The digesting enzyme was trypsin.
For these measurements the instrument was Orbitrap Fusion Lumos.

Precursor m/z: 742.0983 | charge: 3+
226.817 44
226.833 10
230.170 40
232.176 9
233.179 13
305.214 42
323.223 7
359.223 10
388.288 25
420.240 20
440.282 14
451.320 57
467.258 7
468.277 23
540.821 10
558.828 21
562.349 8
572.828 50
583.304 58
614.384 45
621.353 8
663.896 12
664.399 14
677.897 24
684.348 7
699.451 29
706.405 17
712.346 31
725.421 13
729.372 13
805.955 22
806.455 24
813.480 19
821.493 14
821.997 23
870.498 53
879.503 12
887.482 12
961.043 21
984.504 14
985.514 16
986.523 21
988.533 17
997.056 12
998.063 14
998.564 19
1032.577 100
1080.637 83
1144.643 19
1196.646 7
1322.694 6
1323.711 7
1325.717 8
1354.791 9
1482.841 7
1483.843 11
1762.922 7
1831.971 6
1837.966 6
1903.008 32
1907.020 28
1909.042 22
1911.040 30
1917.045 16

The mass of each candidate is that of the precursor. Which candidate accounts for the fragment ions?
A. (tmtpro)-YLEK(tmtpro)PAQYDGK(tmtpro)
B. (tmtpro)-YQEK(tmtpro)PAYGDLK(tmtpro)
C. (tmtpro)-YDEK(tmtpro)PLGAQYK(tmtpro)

Answer: C
Count of matched b and y ions: 4 for A, 3 for B and 19 for C.

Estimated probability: 0.99
Assigned peaks:
451.320  y1
614.384  y2
813.480  y4
870.498  y5
1080.637  y7
540.821  y7^2+
821.493  y9^2+
468.277  b1
583.304  b2
712.346  b3
1144.643  b4
572.828  b4^2+
621.353  b5^2+
1354.791  b6
677.897  b6^2+
706.405  b7^2+
1482.841  b8
805.955  b9^2+
887.482  b10^2+
725.421  y3-NH3
440.282  a1
684.348  a3
467.258  int(PLGAQ)
562.349  int(EK(tmtpro))
305.214  intact tag
806.455  b9^2+ M+1
821.997  y9^2+ M+1
1483.843  b8 M+1